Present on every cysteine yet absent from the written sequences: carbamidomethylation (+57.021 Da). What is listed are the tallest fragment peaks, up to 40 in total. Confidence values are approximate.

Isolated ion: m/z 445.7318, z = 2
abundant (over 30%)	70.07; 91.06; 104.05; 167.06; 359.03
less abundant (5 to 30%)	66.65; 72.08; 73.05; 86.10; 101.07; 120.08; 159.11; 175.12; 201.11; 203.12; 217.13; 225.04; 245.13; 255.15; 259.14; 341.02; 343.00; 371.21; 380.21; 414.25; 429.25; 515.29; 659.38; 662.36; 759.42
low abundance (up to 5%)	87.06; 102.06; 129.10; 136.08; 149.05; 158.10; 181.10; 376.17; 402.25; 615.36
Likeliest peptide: MPFTAAPR
Est. probability: 0.99
Mods: none
Molecular formula: C40H63N11O10S
Calculated monoisotopic mass: 889.4480 Da
Precursor error: +1.2 ppm
Backbone bonds with an ion: 5 of 7
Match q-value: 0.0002
Protein: Farnesoic acid O-methyl transferase domain-containing protein (MXAN_5867, Q1D019)
Location: 278-285
Organism: Myxococcus xanthus
Observed mass: 889.449 Da
Order not shown by the fragments: A5-P7
Labelled peaks:
- imm. P, 70.07
- imm. M, 104.05
- imm. F, 120.08
- y1, 175.12
- a2, 201.11
- y2-NH3, 255.15
- y7-H2O²⁺, 371.21
- b3, 376.17
- y7²⁺, 380.21
- y4, 414.25
- y5, 515.29
- y6, 662.36
- y7, 759.42

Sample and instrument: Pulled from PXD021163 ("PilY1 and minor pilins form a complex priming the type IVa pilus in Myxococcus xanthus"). Species: Myxococcus xanthus DK 1622. Experimental condition: strain: DK1622 derivative. Protease used: trypsin. Mass spectrometer used: Q Exactive.